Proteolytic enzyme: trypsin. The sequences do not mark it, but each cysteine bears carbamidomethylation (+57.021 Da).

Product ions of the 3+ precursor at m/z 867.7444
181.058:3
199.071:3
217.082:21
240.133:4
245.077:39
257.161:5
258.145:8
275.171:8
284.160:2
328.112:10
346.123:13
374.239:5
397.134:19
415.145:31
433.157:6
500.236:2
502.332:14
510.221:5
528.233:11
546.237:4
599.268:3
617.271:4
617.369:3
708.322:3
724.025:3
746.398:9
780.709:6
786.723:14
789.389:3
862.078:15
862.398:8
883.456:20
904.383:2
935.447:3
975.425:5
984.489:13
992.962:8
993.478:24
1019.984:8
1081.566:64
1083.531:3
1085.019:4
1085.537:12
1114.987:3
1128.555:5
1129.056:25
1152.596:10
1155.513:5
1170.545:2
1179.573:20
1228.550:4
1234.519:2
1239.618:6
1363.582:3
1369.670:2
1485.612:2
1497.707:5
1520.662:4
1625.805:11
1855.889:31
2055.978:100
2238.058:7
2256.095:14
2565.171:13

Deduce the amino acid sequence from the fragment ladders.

Taking the precursor at m/z 867.7444 with its charge of 3+, we get a neutral mass of 2600.211 Da.

y-ion series, C-terminus onward, starting at 19.018 (water plus a proton):
y2 275.171: +256.153 = a gap that fits K + Q (order open)
y3 374.239: +99.068 = V
y4 502.332: +128.093 = K
y5 617.369: +115.037 = D
y6 746.398: +129.029 = E
y7 883.456: +137.058 = H
y9 1081.566: +198.110 = a gap that fits P + T (order open)
y10 1152.596: +71.030 = A
y11 1239.618: +87.022 = S
y13 1497.707: +258.089 = maybe E + E
y14 1625.805: +128.098 = K
y16 1855.889: +230.084 = a gap that fits E + T (order open)
y18 2055.978: +200.089 = a gap that fits A + E (order open)
y20 2256.095: +200.117 = a gap that fits L/I + S, or T + V (order open)
Mass difference, last y ion to MH+: 345.12 = a gap, left open

The b-ion series, read from the N-terminus, with a start of 1.007 (one proton):
b2 245.077: +244.070 = a gap that fits D + E, or M(+15.99) + P (order open)
b3 346.123: +101.046 = T
b4 433.157: +87.034 = S
b5 546.237: +113.080 = L/I
b6 617.271: +71.034 = A
b 1520.662: +903.391 = a gap, left open

Across the two ladders, b 617.271 to the complement of y 1855.889: 129.07 = E

These singly charged ions give only part of the sequence: <244.070>TSLAE<230.084>K<258.089>SA<198.110>HEDKV<256.153>. L is written for L/I.

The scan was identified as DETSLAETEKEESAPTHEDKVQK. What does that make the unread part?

The gap of 244.070 is DE, calculated 244.070.
The gap of 230.084 is TE, calculated 230.090.
The gap of 258.089 is EE, calculated 258.085.
The gap of 198.110 is PT, calculated 198.100.
The gap of 256.153 is QK, calculated 256.154.
Whole peptide: calculated 2600.209 Da, measured 2600.211.

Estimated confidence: very high, 99%
Ion assignments: {"a2": 217.082, "b2": 245.077, "y2-H2O": 257.161, "y2-NH3": 258.145, "y2": 275.171, "b3-H2O": 328.112, "b3": 346.123, "y3": 374.239, "b4-H2O": 415.145, "b4": 433.157, "y4": 502.332, "b5-H2O": 528.233, "b5": 546.237, "b6-H2O": 599.268, "b6": 617.271, "y5": 617.369, "y6": 746.398, "prec-NH3+++": 862.078, "y7": 883.456, "y17++": 992.962, "y18-NH3++": 1019.984, "y9": 1081.566, "y19++": 1085.019, "y20++": 1128.555, "y10": 1152.596, "b21-NH3++": 1155.513, "y21-NH3++": 1170.545, "y11": 1239.618, "y13": 1497.707, "b14": 1520.662, "y14": 1625.805, "y16": 1855.889, "y18": 2055.978, "y20-H2O": 2238.058, "y20": 2256.095}